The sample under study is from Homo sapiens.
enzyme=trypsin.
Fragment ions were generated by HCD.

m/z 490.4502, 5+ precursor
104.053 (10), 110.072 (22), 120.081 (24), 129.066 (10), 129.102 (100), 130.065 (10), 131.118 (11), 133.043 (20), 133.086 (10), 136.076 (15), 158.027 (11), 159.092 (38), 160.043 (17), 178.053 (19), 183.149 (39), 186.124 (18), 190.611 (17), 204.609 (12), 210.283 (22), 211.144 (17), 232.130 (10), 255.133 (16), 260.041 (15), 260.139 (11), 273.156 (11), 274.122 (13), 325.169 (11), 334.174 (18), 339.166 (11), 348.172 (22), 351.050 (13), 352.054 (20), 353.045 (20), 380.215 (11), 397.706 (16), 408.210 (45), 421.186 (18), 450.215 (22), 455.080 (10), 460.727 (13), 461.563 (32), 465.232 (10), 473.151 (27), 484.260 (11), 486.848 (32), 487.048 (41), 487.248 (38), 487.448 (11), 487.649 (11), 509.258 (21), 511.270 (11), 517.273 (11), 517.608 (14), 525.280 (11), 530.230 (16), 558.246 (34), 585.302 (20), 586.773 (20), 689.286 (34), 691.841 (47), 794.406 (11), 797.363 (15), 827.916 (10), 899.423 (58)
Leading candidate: RGGHTWVSGKPILC(cam)PIMHC(cam)NK
Reliability: almost certain
Alternatives: n/a
Modifications: carbamidomethylation on C14 and carbamidomethylation on C19
Formula: C106H170N34O27S3
Calculated mass: 2447.2137 Da
Cleavages seen: 11 of 20
Species: Homo sapiens
Order not shown by the fragments: R1-H4, S8-K10, P11-I12, P15-I16, C19-K21
Assigned peaks: 421.19 -> y3; 558.25 -> y4; 689.29 -> y5; 899.42 -> y7; 450.22 -> y7++; 530.23 -> y8++; 586.77 -> y9++; 691.84 -> y11++; 461.56 -> y11+++; 827.92 -> y14++; 585.30 -> y15+++; 408.21 -> b4; 204.61 -> b4++; 509.26 -> b5; 255.13 -> b5++; 348.17 -> b6++; 794.41 -> b7; 397.71 -> b7++; 517.27 -> b14+++; 129.10 -> y1-H2O; 339.17 -> b6-H2O++; 460.73 -> b9-H2O++; 380.22 -> a4; 486.85 -> prec-H2O^5; 487.05 -> prec-NH3^5; 183.15 -> internal PI-CO; 186.12 -> internal GK; 211.14 -> internal PI; 273.16 -> internal SGK; 274.12 -> internal LC(cam); 484.26 -> internal PILC(cam); 104.05 -> imm M; 110.07 -> imm H; 133.04 -> imm C(cam); 159.09 -> imm W; 487.25 -> prec-NH3^5 iso1; 487.45 -> prec-NH3^5 iso2; 487.65 -> prec-NH3^5 iso3; 517.61 -> b14+++ iso1